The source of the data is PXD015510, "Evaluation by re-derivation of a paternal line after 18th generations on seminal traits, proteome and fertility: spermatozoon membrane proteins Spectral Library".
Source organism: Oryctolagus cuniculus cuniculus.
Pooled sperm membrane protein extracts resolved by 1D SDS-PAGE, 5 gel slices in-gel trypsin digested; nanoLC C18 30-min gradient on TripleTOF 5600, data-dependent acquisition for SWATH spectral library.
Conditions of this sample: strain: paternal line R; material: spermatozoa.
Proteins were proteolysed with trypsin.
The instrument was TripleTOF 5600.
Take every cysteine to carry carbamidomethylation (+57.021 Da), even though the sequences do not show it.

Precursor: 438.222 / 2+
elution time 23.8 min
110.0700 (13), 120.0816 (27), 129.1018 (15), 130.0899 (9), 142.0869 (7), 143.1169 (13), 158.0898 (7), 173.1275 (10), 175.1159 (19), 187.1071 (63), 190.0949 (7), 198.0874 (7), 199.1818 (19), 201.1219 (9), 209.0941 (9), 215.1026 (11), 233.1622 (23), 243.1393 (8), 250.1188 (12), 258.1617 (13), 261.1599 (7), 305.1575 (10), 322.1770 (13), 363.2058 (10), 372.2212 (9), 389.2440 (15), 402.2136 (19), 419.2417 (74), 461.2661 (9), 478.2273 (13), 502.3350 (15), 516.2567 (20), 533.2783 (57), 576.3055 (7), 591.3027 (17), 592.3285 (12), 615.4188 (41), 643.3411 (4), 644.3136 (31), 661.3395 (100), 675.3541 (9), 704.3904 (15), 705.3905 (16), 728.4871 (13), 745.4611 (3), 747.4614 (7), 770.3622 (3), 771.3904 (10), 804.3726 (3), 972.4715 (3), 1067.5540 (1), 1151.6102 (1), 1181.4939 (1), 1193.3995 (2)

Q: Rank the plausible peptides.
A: DVQNPFR (prob. 95%)

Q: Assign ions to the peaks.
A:
120.0816  immonium F
158.0898  y1-17
175.1159  y1
187.1071  a2
215.1026  b2
305.1575  y2-17
402.2136  y3-17
419.2417  y3
516.2567  y4-17
533.2783  y4
644.3136  y5-17
661.3395  y5

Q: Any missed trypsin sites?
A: None.

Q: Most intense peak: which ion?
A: m/z 661.3395 is identified as y5, representing the last 5 residues (QNPFR), charge 1+.

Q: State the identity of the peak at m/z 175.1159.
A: The peak at m/z 175.1159 comes from y1, that is, the last residue (R), charge 1+.

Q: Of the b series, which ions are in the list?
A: b2.